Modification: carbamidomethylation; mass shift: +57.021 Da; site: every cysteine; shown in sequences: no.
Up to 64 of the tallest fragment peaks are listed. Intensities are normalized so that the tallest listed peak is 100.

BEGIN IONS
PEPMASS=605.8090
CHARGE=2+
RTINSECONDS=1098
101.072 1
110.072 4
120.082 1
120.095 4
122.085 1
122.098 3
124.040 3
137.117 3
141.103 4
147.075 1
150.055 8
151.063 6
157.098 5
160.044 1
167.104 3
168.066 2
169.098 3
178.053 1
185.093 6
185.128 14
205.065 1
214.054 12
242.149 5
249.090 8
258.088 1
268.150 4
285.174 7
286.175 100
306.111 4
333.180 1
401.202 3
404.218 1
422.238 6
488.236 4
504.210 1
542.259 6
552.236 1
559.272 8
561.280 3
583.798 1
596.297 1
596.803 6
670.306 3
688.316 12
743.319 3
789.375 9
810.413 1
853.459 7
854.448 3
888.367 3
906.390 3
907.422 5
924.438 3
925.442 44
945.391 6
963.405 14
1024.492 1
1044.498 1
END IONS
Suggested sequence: APSR[Label:13C(6)15N(4)]PYQDTR[Label:13C(6)15N(4)] (98%)
Modifications: a heavy SILAC label on R4 and a heavy SILAC label on R10; Calculated monoisotopic mass: 1209.6005 Da; Explained intensity: 55%; Backbone bonds with an ion: 5 of 9; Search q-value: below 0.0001; Residues whose order the peaks leave open: A1-P2, S3-R4, P5-Q7
Identified fragments: 185.128 y1; 286.175 y2; 401.202 y3; 789.375 y6; 169.098 b2; 422.238 b4; 810.413 b7; 925.442 b8; 561.280 y9-H2O++; 141.103 a2; 596.803 precursor-H2O++; 157.098 internal PS-CO; 185.093 internal PS; 504.210 internal PYQD; 101.072 imm Q

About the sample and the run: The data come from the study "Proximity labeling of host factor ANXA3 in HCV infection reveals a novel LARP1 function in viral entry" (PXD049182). Sample conditions: organism: Homo sapiens; hepatitis C virus; strain: Huh7.5; material: cell lysate streptavidin pull-down; extract: biotinylated proteins, streptavidin enrichment, in-gel trypsin digest. The digest was prepared with trypsin. Instrument and fragmentation method: Q Exactive, HCD.